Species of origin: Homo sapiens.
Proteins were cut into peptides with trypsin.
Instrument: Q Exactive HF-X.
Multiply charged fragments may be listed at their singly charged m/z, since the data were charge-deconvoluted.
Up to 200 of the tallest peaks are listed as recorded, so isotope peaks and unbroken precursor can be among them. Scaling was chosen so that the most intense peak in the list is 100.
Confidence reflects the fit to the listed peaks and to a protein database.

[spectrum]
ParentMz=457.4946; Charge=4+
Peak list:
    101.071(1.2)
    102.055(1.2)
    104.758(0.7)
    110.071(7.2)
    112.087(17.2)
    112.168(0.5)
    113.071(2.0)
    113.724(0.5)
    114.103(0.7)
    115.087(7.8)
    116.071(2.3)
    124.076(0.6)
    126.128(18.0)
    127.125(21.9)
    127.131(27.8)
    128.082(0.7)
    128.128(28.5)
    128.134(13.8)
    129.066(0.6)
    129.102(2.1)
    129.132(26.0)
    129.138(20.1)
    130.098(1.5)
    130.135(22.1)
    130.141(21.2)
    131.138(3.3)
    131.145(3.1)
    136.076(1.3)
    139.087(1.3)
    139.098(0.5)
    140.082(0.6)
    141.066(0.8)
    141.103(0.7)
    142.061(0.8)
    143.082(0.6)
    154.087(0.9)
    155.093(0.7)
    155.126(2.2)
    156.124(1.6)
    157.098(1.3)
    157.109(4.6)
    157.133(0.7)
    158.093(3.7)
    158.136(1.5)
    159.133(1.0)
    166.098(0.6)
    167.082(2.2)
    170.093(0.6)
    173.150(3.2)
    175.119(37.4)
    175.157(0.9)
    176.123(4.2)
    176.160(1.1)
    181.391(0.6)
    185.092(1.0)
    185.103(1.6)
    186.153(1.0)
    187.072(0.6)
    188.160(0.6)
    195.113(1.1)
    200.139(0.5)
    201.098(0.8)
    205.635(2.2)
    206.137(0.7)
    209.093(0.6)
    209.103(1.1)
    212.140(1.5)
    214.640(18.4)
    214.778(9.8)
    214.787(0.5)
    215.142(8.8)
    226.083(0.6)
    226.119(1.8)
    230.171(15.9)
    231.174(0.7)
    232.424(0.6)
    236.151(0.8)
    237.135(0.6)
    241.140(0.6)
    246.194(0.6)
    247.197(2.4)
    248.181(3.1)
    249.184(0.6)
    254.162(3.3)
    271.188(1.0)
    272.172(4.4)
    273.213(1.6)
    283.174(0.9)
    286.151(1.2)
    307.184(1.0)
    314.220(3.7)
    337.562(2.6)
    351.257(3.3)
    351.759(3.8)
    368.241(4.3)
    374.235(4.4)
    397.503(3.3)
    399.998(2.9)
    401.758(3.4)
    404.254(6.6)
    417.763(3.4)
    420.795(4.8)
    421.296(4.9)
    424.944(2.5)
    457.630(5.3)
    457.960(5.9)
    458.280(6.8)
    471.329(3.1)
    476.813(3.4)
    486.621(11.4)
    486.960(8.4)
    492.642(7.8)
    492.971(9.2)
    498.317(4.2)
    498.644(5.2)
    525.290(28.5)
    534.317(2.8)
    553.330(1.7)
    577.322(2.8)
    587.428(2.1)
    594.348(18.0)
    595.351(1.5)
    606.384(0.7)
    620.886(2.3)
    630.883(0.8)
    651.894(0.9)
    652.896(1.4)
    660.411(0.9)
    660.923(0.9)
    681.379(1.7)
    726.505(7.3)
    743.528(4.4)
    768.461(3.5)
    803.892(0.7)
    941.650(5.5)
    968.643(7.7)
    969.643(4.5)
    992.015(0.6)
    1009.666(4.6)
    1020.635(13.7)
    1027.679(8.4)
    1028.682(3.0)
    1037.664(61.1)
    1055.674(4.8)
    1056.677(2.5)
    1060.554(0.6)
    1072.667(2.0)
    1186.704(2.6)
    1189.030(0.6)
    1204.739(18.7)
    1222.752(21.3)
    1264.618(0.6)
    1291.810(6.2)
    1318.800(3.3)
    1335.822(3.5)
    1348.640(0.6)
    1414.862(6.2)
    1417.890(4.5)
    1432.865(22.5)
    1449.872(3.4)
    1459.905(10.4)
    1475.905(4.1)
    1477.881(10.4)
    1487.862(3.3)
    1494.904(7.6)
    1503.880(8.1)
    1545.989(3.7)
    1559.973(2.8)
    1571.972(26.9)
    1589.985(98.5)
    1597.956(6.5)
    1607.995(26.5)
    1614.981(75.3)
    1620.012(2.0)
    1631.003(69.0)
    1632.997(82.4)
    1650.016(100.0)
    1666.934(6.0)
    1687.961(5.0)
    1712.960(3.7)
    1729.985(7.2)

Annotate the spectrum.
175.119 y1, 214.640 y3++, 587.428 b1, 743.528 b2, 420.795 b3++, 968.643 b4, 157.109 y1-H2O, 158.093 y1-NH3, 594.348 y5-H3PO4, 726.505 b2-NH3, 1037.664 b5-H3PO4, 101.071 imm(Q), 112.087 imm(R-NH3), 230.171 cleaved tag, 126.128 reporter ion, 127.125 reporter ion, 127.131 reporter ion, 128.128 reporter ion, 128.134 reporter ion, 129.132 reporter ion, 129.138 reporter ion, 130.135 reporter ion, 130.141 reporter ion, 131.138 reporter ion, 131.145 reporter ion, 176.123 y1 iso1, 215.142 y3++ iso1, 231.174 cleaved tag iso1, 421.296 b3++ iso1, 595.351 y5-H3PO4 iso1, 969.643 b4 iso1

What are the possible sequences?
{"[TMT6plex]-K[TMT6plex]RPQS[Phospho]PS[Phospho]PRR": 0.99}

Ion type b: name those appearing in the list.
b1, b2, b3 and b4.

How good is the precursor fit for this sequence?
Expected m/z 457.4944; deviation +0.5 ppm.

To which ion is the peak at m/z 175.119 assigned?
m/z 175.119 is identified as y1, representing the last residue (R), charge 1+.

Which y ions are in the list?
y1 and y3.